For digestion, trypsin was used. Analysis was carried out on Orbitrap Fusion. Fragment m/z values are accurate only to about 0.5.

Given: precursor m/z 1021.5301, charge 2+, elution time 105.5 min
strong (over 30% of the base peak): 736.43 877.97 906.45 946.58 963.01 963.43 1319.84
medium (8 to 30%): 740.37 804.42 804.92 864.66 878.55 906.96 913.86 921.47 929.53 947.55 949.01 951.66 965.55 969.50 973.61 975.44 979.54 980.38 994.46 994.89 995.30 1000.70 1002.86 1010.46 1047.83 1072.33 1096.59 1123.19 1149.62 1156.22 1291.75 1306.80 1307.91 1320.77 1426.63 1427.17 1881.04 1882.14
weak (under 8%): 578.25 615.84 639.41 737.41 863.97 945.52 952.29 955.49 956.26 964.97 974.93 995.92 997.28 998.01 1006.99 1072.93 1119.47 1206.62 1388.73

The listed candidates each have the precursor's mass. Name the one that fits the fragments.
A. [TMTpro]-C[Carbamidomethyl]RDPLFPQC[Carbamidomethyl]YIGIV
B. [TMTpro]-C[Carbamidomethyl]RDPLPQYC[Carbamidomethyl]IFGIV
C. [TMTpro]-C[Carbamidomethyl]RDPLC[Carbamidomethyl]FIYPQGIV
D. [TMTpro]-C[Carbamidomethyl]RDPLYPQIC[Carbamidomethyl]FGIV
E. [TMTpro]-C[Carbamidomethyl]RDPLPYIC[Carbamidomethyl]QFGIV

Answer: E
Looking at matched b and y ions, we get 8 for A, 8 for B, 7 for C, 9 for D and 11 for E.

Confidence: very strong, 99%
Matched peaks: 736.43 b3 | 737.41 b3 iso1 | 804.42 b10²⁺ | 877.97 b11²⁺ | 906.45 b12²⁺ | 929.53 b5-NH3 | 946.58 b5 | 947.55 b5 iso1 | 963.01 b13²⁺ | 1096.59 y9 | 1206.62 b7 | 1291.75 a8 | 1306.80 y11 | 1307.91 y11 iso1 | 1319.84 b8 | 1320.77 b8 iso1